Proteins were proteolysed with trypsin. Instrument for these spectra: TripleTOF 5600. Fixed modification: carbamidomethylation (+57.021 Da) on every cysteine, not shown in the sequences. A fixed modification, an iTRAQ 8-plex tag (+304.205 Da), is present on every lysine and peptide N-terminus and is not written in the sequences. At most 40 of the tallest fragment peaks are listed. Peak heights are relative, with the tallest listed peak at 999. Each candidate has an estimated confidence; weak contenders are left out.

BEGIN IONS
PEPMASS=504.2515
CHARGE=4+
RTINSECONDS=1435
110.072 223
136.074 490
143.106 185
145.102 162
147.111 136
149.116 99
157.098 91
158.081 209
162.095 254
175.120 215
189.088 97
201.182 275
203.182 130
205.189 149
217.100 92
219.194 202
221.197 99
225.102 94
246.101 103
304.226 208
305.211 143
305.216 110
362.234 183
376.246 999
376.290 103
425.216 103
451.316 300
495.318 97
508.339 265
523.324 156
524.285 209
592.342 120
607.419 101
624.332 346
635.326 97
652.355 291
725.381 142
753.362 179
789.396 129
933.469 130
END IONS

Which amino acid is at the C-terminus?
Residue: arginine (R).

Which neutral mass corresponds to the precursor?
Using (m/z − 1.00728) × 4, the mass is 2012.977 Da.

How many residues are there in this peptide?
Residue count: 15.

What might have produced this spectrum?
AFSEQDVGSHQVYSR
Posterior probability: 99%

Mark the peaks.
y1 (175.120); y3 (425.216); y4 (524.285); y6 (789.396); y8 (933.469); b1 (376.246); b2 (523.324); y5-NH3 (635.326); b3-H2O (592.342); a2 (495.318); imm H (110.072); imm Y (136.074); whole tag (305.216)

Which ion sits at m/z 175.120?
The peak at m/z 175.120 is y1: the last residue (R), charge 1+.

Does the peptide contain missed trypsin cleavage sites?
No missed cleavages.

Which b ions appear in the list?
b1 and b2.

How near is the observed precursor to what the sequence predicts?
Calculation gives m/z 504.2537, hence an error of -4.5 ppm.